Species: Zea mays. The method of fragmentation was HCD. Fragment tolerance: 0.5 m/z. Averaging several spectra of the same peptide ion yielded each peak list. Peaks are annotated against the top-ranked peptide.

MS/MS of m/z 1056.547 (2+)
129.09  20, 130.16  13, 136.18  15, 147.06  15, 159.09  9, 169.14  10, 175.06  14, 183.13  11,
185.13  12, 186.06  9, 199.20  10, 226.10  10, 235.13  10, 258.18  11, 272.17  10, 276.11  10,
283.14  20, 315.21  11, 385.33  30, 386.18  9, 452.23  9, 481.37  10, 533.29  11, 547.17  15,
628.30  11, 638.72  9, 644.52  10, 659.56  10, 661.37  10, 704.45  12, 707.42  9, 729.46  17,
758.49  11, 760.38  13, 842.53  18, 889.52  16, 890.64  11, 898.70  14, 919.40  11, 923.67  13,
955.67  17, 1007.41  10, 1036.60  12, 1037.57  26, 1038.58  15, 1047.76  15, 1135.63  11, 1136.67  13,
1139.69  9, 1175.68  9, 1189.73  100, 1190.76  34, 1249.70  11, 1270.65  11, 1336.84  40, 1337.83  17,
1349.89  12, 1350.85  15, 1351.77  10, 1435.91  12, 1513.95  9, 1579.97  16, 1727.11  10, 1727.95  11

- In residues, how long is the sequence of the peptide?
  It has 19 residues.

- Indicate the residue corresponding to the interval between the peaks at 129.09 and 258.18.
  The gap is 129.09, which matches glutamate (E), residue mass 129.04.

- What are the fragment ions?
  y1+ +R 175.06
y2+ +P 272.17
y3+ +L 385.33
y5+ +QD 628.30
y6+ +T 729.46
y7+ +I 842.53
y8+ +L 955.67
y9++ +H 547.17
y10+ +P 1189.73
y11+ +F 1336.84
y12+ +V 1435.91
y14+ +GS 1579.97
y15+ +F 1727.11
b2+ +AG 129.09
b3+ +E 258.18
b5+ +QF 533.29
b12+ 1270.65
b8-H2O+ 758.49
b11-H2O+ 1139.69
prec-H2O++ 1047.76
y10+ isotope 1190.76
y11+ isotope 1337.83

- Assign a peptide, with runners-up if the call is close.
  AGEQFGSVFPHLITQDLPR
Assignment confidence: 99%

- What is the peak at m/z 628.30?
  m/z 628.30 is labelled y5+, which refers to the last 5 residues (QDLPR), charge 1+.

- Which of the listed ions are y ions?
  y1, y2, y3, y5, y6, y7, y8, y9, y10, y11, y12, y14 and y15.